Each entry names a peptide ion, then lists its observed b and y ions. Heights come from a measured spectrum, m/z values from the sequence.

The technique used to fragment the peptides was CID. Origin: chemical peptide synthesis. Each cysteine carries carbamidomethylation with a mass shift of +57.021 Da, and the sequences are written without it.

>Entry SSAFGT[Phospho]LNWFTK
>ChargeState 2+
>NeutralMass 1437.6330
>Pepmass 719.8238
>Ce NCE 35
246.108[6%] = b3,248.160[10%] = y2,393.177[17%] = b4,395.229[29%] = y3,404.721[11%] = y6 2+,
450.198[3%] = b5,495.228[3%] = y7 2+,523.739[4%] = y8 2+,581.308[40%] = y4,597.273[48%] = y9 2+,
631.212[3%] = b6,632.792[56%] = y10 2+,676.308[38%] = y11 2+,695.351[100%] = y5,744.296[7%] = b7,
808.435[24%] = y6,858.339[10%] = b8,989.449[10%] = y7,1044.419[10%] = b9,1046.471[37%] = y8,
1191.487[4%] = b10,1193.539[15%] = y9,1264.576[7%] = y10,1292.535[4%] = b11
END

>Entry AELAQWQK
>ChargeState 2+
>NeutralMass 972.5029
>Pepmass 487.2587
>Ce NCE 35
147.113[8%] = y1,201.087[52%] = b2,275.171[5%] = y2,314.171[27%] = b3,385.208[15%] = b4,
387.219[45%] = y6 2+,451.740[8%] = y7 2+,461.251[22%] = y3,513.267[12%] = b5,589.309[35%] = y4,
660.346[67%] = y5,699.346[5%] = b6,773.430[100%] = y6,827.405[25%] = b7
END

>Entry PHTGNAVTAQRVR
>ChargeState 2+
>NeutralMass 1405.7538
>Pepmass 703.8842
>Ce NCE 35
235.119[100%] = b2,274.187[18%] = y2,336.167[7%] = b3,430.288[7%] = y3,489.244[4%] = b10 2+,
507.231[11%] = b5,507.794[7%] = y9 2+,536.305[18%] = y10 2+,558.347[11%] = y4,567.294[4%] = b11 2+,
578.268[21%] = b6,586.828[68%] = y11 2+,616.828[29%] = b12 2+,629.384[25%] = y5,655.358[86%] = y12 2+,
677.337[39%] = b7,730.432[25%] = y6,778.384[7%] = b8,829.500[18%] = y7,849.421[4%] = b9,
900.537[18%] = y8,977.480[7%] = b10,1014.580[4%] = y9,1071.602[14%] = y10,1133.581[18%] = b11,
1172.649[25%] = y11,1232.649[43%] = b12
END

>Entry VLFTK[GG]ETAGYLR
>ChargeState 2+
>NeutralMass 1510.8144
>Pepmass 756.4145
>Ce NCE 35
288.203[9%] = y2,360.228[5%] = b3,405.211[1%] = y7 2+,416.732[1%] = b6 2+,451.266[10%] = y3,
461.276[5%] = b4,467.256[1%] = b7 2+,502.774[2%] = b8 2+,508.288[37%] = y4,526.280[10%] = y8 2+,
531.285[1%] = b9 2+,576.804[26%] = y9 2+,579.325[20%] = y5,650.338[100%] = y10 2+,669.359[4%] = b11 2+,
680.373[24%] = y6,703.414[25%] = b5,706.880[15%] = y11 2+,809.415[35%] = y7,832.456[11%] = b6,
933.504[10%] = b7,1004.541[17%] = b8,1051.553[18%] = y8,1061.563[5%] = b9,1152.601[18%] = y9,
1224.626[9%] = b10,1299.669[9%] = y10,1337.710[9%] = b11
END

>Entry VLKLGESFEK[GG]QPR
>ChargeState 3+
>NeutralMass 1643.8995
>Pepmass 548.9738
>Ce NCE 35
175.119[5%] = y1,213.160[9%] = b2,272.172[40%] = y2,320.705[2%] = b6 2+,321.688[13%] = y4 2+,
341.255[5%] = b3,364.221[2%] = b7 2+,386.209[7%] = y5 2+,400.230[32%] = y3,437.755[3%] = b8 2+,
454.339[12%] = b4,459.743[15%] = y6 2+,502.277[7%] = b9 2+,503.259[36%] = y7 2+,511.360[65%] = b5,
567.781[7%] = y8 2+,596.291[25%] = y9 2+,623.346[19%] = b10 2+,640.403[14%] = b6,642.368[39%] = y4,
652.833[36%] = y10 2+,687.375[19%] = b11 2+,716.881[100%] = y11 2+,727.435[13%] = b7,735.901[4%] = b12 2+,
771.411[23%] = y5,773.423[41%] = y12 2+,874.503[8%] = b8,918.479[2%] = y6,1003.546[6%] = b9,
1005.511[3%] = y7
END

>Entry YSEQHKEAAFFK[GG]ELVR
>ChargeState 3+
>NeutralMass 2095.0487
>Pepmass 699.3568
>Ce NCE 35
251.103[63%] = b2,258.661[6%] = y4 2+,274.187[29%] = y2,323.135[3%] = b5 2+,379.730[12%] = y5 2+,
380.145[8%] = b3,387.271[28%] = y3,451.704[10%] = b7 2+,453.264[67%] = y6 2+,487.222[30%] = b8 2+,
508.204[18%] = b4,516.314[99%] = y4,522.741[49%] = b9 2+,526.798[48%] = y7 2+,562.317[13%] = y8 2+,
596.275[85%] = b10 2+,597.835[39%] = y9 2+,645.263[79%] = b5,662.356[42%] = y10 2+,669.809[87%] = b11 2+,
726.404[56%] = y11 2+,758.452[82%] = y5,773.358[24%] = b6,790.878[50%] = b12 2+,794.933[62%] = y12 2+,
855.400[36%] = b13 2+,902.400[9%] = b7,905.520[94%] = y6,911.942[86%] = b14 2+,923.484[48%] = y14 2+,
961.476[100%] = b15 2+,967.000[21%] = y15 2+,973.437[19%] = b8,1044.474[26%] = b9,1052.589[40%] = y7,
1123.626[18%] = y8,1191.543[16%] = b10,1194.663[13%] = y9,1323.706[4%] = y10,1338.611[5%] = b11
END

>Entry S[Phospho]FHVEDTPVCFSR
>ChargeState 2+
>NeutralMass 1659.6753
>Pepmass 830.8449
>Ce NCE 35
262.151[3%] = y2,409.219[6%] = y3,433.713[4%] = y7 2+,452.133[17%] = b3,551.201[17%] = b4,
569.250[19%] = y4,605.282[12%] = y10 2+,626.739[4%] = b10 2+,668.318[3%] = y5,673.812[87%] = y11 2+,
680.244[13%] = b5,700.273[2%] = b11 2+,743.789[2%] = b12 2+,747.346[59%] = y12 2+,765.371[65%] = y6,
795.271[32%] = b6,866.419[76%] = y7,896.319[11%] = b7,981.446[37%] = y8,1092.440[12%] = b9,
1110.488[92%] = y9,1209.557[100%] = y10,1252.470[2%] = b10,1399.539[2%] = b11,1486.571[1%] = b12
END

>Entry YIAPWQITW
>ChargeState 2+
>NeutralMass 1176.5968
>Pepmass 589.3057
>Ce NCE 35
205.097[47%] = y1,277.155[27%] = b2,306.145[65%] = y2,348.192[49%] = b3,419.229[52%] = y3,
445.245[10%] = b4,547.287[22%] = y4,631.324[29%] = b5,733.367[2%] = y5,759.382[79%] = b6,
830.420[78%] = y6,872.466[96%] = b7,901.457[9%] = y7,973.514[100%] = b8
END

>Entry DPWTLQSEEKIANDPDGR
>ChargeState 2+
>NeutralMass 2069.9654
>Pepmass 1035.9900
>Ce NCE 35
444.220[23%] = y4,559.247[2%] = y5,613.298[1%] = b5,673.290[3%] = y6,741.357[4%] = b6,
744.327[12%] = y7,786.387[2%] = y14 2+,828.389[2%] = b7,836.910[7%] = y15 2+,857.411[10%] = y8,
920.423[2%] = b16 2+,929.950[10%] = y16 2+,948.934[1%] = b17 2+,957.431[2%] = b8,978.477[100%] = y17 2+,
985.506[11%] = y9,1086.474[4%] = b9,1114.549[6%] = y10,1214.569[3%] = b10,1243.591[3%] = y11,
1327.653[11%] = b11,1330.623[10%] = y12,1398.690[3%] = b12,1458.682[3%] = y13,1512.733[15%] = b13,
1571.766[3%] = y14,1627.760[37%] = b14,1672.814[3%] = y15,1724.813[3%] = b15,1839.840[8%] = b16
END

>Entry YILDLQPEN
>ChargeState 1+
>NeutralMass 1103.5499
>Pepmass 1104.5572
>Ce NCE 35
359.156[7%] = y3,390.239[3%] = b3,487.215[10%] = y4,505.266[17%] = b4,600.299[4%] = y5,
618.350[19%] = b5,715.326[2%] = y6,746.408[100%] = b6,828.410[5%] = y7,843.461[2%] = b7,
972.504[12%] = b8
END

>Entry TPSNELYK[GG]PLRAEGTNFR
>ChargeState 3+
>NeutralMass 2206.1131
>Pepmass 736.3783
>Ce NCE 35
286.140[2%] = b3,400.183[3%] = b4,475.744[8%] = y8 2+,529.225[8%] = b5,532.286[5%] = y9 2+,
537.278[1%] = y4,572.785[5%] = b9 2+,580.812[87%] = y10 2+,594.299[10%] = y5,629.327[3%] = b10 2+,
642.309[6%] = b6,701.881[32%] = y11 2+,707.378[4%] = b11 2+,723.342[4%] = y6,783.413[100%] = y12 2+,
794.379[4%] = y7,805.373[2%] = b7,807.418[4%] = b13 2+,839.955[43%] = y13 2+,904.476[25%] = y14 2+,
961.498[17%] = y15 2+,1005.014[67%] = y16 2+,1017.008[2%] = b17 2+,1047.510[8%] = b8,1053.540[3%] = y17 2+,
1144.563[1%] = b9
END

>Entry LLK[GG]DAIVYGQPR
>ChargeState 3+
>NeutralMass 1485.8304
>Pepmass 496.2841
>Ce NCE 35
175.119[2%] = y1,200.619[1%] = y3 2+,227.175[3%] = b2,229.130[2%] = y4 2+,235.160[5%] = b3 2+,
272.172[13%] = y2,310.661[47%] = y5 2+,360.195[56%] = y6 2+,384.734[20%] = b6 2+,400.230[11%] = y3,
416.737[3%] = y7 2+,434.269[81%] = b7 2+,452.256[4%] = y8 2+,457.252[91%] = y4,469.313[4%] = b3,
515.800[46%] = b8 2+,544.311[9%] = b9 2+,584.340[1%] = b4,608.340[18%] = b10 2+,620.315[100%] = y5,
630.838[15%] = y10 2+,655.377[6%] = b5,656.867[3%] = b11 2+,687.380[2%] = y11 2+,719.383[20%] = y6,
768.461[46%] = b6,867.530[29%] = b7
END

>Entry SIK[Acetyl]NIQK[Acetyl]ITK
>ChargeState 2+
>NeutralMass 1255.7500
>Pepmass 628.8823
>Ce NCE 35
201.123[2%] = b2,248.160[15%] = y2,299.682[4%] = b5 2+,330.208[2%] = y5 2+,361.245[12%] = y3,
363.711[5%] = b6 2+,371.229[15%] = b3,386.750[3%] = y6 2+,443.771[5%] = y7 2+,448.764[5%] = b7 2+,
485.272[12%] = b4,505.306[4%] = b8 2+,528.824[100%] = y8 2+,531.350[28%] = y4,555.830[8%] = b9 2+,
585.366[7%] = y9 2+,598.356[24%] = b5,659.409[59%] = y5,726.414[8%] = b6,772.493[26%] = y6,
886.536[79%] = y7,896.520[10%] = b7,1009.604[16%] = b8,1056.641[10%] = y8,1110.652[22%] = b9
END

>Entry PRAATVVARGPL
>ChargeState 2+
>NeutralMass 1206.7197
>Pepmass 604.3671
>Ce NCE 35
229.155[25%] = y2,254.161[21%] = b2,286.176[7%] = y3,298.679[3%] = b6 2+,325.198[4%] = b3,
348.214[3%] = b7 2+,383.732[6%] = b8 2+,396.235[3%] = b4,442.277[9%] = y4,461.783[100%] = b9 2+,
477.790[3%] = y10 2+,490.293[36%] = b10 2+,497.283[7%] = b5,513.314[10%] = y5,538.820[27%] = b11 2+,
555.841[13%] = y11 2+,596.352[76%] = b6,612.383[21%] = y6,695.420[28%] = b7,711.451[13%] = y7,
766.457[19%] = b8,812.499[19%] = y8,883.536[19%] = y9,922.558[1%] = b9,954.573[79%] = y10,
979.580[13%] = b10
END